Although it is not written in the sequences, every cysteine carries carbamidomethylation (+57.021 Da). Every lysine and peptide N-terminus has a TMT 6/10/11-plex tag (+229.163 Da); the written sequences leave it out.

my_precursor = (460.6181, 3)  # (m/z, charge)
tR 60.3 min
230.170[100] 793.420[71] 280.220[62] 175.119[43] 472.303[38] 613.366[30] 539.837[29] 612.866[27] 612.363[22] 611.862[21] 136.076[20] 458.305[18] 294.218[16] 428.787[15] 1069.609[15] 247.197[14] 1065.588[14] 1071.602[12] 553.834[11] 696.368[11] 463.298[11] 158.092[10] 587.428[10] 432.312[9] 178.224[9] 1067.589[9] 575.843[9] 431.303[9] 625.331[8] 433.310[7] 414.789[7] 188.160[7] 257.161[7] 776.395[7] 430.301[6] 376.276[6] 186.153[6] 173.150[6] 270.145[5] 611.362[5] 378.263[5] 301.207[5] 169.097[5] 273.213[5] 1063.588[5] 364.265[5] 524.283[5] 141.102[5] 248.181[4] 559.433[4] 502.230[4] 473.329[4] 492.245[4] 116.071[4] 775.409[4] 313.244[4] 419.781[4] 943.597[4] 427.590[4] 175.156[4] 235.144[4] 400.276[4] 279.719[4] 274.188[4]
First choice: KPATSYVR
Est. probability: 99%
Could also be: none
Molecular formula: C57[13C]8H108N14[15N]2O16
Monoisotopic mass: 1378.8338 Da
Precursor error: -1.0 ppm
Intensity explained: 49%
Protein match: Large ribosomal subunit protein eL28 (Rpl28, P41105)
Protein's organism: Mus musculus
Observed mass: 1378.832 Da
Identified fragments:
whole tag: 230.170
y7: 793.420
y1: 175.119
b5^2: 472.303
imm(Y): 136.076
b1^2: 294.218
b4^2: 428.787
b6^2: 553.834
y6: 696.368
b5-18^2: 463.298
y1-17: 158.092
b1: 587.428
y5: 625.331
y2-17: 257.161
y7-17: 776.395
int. PAT: 270.145
b3^2: 378.263
y4: 524.283
a1: 559.433
y7-18: 775.409
b4-18^2: 419.781
b5: 943.597
y2: 274.188

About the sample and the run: Source species: Mus musculus. Recorded for this sample: strain: mouse embryonic fibroblasts; material: cells; medium: 25 mM glucose medium; extract: Fe-NTA phosphopeptide enrichment; mixed genotypes: IRE1 knockout and IRE1 knockout with IRE1-HA re-expression. Proteins were digested with trypsin. The instrument was Orbitrap Fusion Lumos, and the fragmentation method was HCD.